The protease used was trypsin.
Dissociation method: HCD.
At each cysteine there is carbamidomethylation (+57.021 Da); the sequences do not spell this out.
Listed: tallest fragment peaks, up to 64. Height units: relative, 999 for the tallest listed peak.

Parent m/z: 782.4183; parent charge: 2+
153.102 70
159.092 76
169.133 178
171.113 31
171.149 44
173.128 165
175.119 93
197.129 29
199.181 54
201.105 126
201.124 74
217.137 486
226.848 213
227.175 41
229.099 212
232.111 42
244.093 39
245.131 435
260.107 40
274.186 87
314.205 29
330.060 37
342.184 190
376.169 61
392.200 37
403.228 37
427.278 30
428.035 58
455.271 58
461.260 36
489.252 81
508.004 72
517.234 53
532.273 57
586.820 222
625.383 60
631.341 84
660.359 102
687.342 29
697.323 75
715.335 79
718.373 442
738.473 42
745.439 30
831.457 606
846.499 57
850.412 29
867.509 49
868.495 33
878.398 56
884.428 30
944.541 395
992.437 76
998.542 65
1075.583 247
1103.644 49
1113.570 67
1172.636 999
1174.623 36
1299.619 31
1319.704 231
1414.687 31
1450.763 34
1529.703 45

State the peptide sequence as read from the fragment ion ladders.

The precursor at m/z 782.4183, charge 2+, has a neutral mass of 1562.822 Da.

y series | from C-terminus | start H2O + H+ (19.018):
y1 175.119: +156.101 = R
y2 274.186: +99.067 = V
y3 403.228: +129.042 = E
y4 532.273: +129.045 = E
y5 631.341: +99.068 = V
y6 718.373: +87.032 = S
y7 831.457: +113.084 = L/I
y8 944.541: +113.084 = L/I
y9 1075.583: +131.042 = M
y10 1172.636: +97.053 = P
y11 1319.704: +147.068 = F
From the final y ion to the full peptide (MH+): 244.13 = a gap consistent with F + P, or L/I + M

The b series is read from the N-terminus and starts from a proton (1.007):
b2 245.131: +244.124 = a gap consistent with F + P, or L/I + M
b3 392.200: +147.069 = F
b4 489.252: +97.052 = P

Putting the steps together: [244.124 Da]FPMLLSVEEVR. This is not a full sequence. Mass does not tell L from I, so L stands for either.

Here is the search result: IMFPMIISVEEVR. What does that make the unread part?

244.124 = IM (calculated 244.125)
Whole peptide: calculated 1562.820 Da, measured 1562.822.

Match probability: 99%
Ion assignments: 1172.64 -> y10, 831.46 -> y7, 217.14 -> a2, 718.37 -> y6, 245.13 -> b2, 944.54 -> y8, 1075.58 -> y9, 1319.70 -> y11, 586.82 -> y10^2, 229.10 -> int(PM), 342.18 -> int(PMI), 173.13 -> int(IS-CO), 201.11 -> int(PM-CO), 660.36 -> y11^2, 175.12 -> y1, 274.19 -> y2, 631.34 -> y5, 489.25 -> b4, 201.12 -> int(IS), 376.17 -> int(MFP), 455.27 -> int(PMII), 532.27 -> y4, 199.18 -> int(II-CO), 227.18 -> int(II), 403.23 -> y3, 392.20 -> b3, 461.26 -> a4, 314.21 -> int(IIS)